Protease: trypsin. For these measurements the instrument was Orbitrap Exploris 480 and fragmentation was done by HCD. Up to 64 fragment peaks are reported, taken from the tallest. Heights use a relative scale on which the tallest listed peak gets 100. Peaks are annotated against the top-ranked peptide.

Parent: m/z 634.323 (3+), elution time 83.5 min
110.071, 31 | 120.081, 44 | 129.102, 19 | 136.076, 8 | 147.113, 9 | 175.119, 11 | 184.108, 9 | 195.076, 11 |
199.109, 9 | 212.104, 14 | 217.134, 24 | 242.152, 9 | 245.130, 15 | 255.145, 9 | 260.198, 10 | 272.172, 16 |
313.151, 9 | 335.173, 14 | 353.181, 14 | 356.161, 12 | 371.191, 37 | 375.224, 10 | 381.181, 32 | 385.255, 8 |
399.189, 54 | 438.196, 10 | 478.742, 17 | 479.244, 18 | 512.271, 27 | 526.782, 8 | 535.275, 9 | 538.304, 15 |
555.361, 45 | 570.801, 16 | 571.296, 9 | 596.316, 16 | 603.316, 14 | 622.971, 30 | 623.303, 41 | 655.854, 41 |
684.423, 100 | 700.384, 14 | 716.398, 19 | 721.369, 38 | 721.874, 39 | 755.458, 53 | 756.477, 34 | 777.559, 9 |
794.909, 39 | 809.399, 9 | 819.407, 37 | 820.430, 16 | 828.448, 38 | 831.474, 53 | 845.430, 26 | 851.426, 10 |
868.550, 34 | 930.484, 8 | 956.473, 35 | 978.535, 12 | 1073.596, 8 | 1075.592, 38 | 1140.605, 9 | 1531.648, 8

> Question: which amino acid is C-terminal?
Residue: arginine (R).

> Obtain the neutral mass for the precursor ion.
A neutral mass of 1899.947 Da follows from (m/z − 1.00728) × 3.

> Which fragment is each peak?
175.119 y1 +R, 603.316 y6, 716.398 y7 +I, 819.407 y8 +C, 956.473 y9 +H, 478.742 y9++, 535.275 y10++ +L, 1140.605 y11 +A, 570.801 y11++, 655.854 y13++ +GL, 721.369 y14++ +M, 794.909 y15++ +F, 845.430 y16++ +T, 212.104 b2 +NP, 313.151 b3 +T, 195.076 b2-NH3, 184.108 a2, 242.152 GLA internal, 110.071 immonium H, 120.081 immonium F, 479.244 y9++ 13C, 721.874 y14++ 13C

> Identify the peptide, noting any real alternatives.
NPTFMGLALHCIANVGSR, confident, 99%